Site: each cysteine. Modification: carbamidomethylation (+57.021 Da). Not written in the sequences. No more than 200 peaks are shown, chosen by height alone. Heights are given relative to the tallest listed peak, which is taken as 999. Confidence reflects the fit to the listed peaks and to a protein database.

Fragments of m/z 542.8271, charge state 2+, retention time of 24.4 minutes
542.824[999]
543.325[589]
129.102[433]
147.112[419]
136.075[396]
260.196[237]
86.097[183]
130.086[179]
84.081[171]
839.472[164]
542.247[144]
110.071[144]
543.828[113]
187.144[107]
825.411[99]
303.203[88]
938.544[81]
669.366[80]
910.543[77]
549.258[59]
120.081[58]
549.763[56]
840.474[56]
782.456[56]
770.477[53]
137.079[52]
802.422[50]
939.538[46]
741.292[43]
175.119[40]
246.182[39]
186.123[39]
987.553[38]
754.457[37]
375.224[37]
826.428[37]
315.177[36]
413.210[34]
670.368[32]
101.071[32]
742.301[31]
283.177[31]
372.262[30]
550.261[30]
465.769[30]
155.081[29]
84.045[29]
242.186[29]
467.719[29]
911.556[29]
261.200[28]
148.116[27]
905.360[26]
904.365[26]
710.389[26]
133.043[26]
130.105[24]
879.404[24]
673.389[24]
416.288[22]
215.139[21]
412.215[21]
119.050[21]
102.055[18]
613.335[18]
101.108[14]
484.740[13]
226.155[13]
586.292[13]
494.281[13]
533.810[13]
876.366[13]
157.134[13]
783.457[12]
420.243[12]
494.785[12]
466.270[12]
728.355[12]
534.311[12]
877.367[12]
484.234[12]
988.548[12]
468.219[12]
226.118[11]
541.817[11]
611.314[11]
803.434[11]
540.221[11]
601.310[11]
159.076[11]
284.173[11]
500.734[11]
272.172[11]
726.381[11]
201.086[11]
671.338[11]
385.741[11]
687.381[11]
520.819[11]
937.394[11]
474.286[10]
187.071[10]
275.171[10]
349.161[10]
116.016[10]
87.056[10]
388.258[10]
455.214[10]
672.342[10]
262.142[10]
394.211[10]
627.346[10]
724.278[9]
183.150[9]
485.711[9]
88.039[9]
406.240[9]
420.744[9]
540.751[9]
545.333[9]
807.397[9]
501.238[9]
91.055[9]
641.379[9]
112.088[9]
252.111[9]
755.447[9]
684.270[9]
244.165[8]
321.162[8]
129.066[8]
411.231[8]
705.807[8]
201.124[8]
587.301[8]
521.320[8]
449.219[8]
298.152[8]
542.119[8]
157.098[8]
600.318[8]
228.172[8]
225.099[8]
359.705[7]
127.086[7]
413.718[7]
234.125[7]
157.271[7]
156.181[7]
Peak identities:
- y1, 147.11
- y2, 246.18
- y3, 303.20
- y4, 416.29
- y8, 770.48
- y8²⁺, 385.74
- b2, 159.08
- b3, 315.18
- b7, 669.37
- b8, 782.46
- b9, 839.47
- b9²⁺, 420.24
- b10, 938.54
- y1-H2O, 129.10
- y1-NH3, 130.09
- y2-H2O, 228.17
- b3-NH3, 298.15
- b9-H2O²⁺, 411.23
- a8, 754.46
- a10, 910.54
- precursor²⁺, 542.82
- imm. K-NH3, 84.08
- imm. L/I, 86.10
- imm. K, 101.11
- imm. R-NH3, 112.09
- y1-H2O iso1, 130.11
- y1 iso1, 148.12
- b9²⁺ iso1, 420.74
- precursor²⁺ iso1, 543.33
- precursor²⁺ iso2, 543.83
- b7 iso1, 670.37
- b8 iso1, 783.46
- b9 iso1, 840.47
Proposed peptide: TGRPSGIIGVK - confident
Mods: none | Molecular formula: C47H85N15O14 | Calculated monoisotopic mass: 1083.6400 Da | Share of listed intensity explained: 57% | Backbone bonds with an ion: 6 of 10 | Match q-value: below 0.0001 | Observed mass: 1083.640 Da | Residues whose order the peaks leave open: T1-G2, P4-I7

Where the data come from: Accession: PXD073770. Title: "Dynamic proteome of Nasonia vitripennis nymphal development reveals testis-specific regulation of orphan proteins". Organism: Nasonia vitripennis. Cleaved with trypsin. MS used: Q Exactive HF.